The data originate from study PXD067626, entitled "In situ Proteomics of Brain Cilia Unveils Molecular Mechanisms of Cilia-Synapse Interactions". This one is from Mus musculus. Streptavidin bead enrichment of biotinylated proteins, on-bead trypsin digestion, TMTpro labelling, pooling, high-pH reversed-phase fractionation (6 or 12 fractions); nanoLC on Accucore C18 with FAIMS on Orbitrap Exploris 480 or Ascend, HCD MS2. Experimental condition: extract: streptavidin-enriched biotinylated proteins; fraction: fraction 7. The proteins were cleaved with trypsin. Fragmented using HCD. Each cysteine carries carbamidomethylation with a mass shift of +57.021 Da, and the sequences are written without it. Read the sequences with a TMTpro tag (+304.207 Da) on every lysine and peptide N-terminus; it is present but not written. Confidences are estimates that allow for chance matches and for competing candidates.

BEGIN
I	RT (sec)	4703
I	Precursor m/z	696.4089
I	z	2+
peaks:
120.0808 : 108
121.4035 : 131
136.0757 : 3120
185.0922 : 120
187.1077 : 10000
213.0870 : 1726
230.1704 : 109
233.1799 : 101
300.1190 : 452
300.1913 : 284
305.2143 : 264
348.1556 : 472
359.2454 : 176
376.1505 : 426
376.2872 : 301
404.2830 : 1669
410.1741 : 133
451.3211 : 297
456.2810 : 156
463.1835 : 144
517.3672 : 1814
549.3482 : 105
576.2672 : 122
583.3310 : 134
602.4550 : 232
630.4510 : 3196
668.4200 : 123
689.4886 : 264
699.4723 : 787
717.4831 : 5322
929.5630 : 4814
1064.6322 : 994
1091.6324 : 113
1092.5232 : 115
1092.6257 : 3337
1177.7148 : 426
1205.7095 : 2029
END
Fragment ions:
187.1077: y2 +PA
300.1913: y3 +L
404.2830: b1 +V
517.3672: b2 +L
630.4510: b3 +L
717.4831: b4 +S
929.5630: b6 +PD
1092.6257: b7 +Y
1205.7095: b8 +L
699.4723: b4-18
376.2872: a1
602.4550: a3
689.4886: a4
1064.6322: a7
1177.7148: a8
185.0922: internal-SP
213.0870: internal-PD
300.1190: internal-SPD
376.1505: internal-PDY
463.1835: internal-SPDY
136.0757: immonium Y
305.2143: intact tag
Best match: VLLSPDYLPA (99%)
PTMs: only the fixed ones
Calculated mass: 1390.8033 Da
Matched intensity: 95%
Bond coverage: 7 of 9
Protein: E3 ubiquitin-protein ligase HUWE1 (Huwe1, Q7TMY8)
Protein's organism: Mus musculus
Precursor neutral mass: 1390.803 Da
Peptide ends: one end was not made by the enzyme
Stretches of unproven order: P5-D6, P9-A10